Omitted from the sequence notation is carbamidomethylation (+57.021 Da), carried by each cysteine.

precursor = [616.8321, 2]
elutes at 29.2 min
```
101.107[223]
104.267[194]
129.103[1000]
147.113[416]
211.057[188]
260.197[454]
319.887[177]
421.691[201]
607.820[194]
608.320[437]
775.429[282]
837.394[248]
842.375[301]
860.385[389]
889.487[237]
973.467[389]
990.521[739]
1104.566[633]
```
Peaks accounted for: 101.107 a1, 129.103 y1-H2O, 147.113 y1, 260.197 y2, 421.691 b8-H2O++, 608.320 precursor-NH3++, 775.429 y7, 842.375 b8-H2O, 860.385 b8, 973.467 b9, 990.521 y9, 1104.566 y10
Top hit: KNTNSNNSILK
Probability correct: 99%
Other possibilities: none found
PTMs: none; Chemical formula: C50H89N17O19; Theoretical neutral mass: 1231.6521 Da; Explained intensity: 82%; Bond coverage: 6 of 10; Organism: Saccharomyces cerevisiae; Residues the ladder does not order: T3-N4, S5-S8

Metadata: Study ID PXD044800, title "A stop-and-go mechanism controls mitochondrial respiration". This one is from Saccharomyces cerevisiae. Sample details: material: mitochondria. The proteins were cleaved with trypsin. Analysis was carried out on Orbitrap Exploris 480.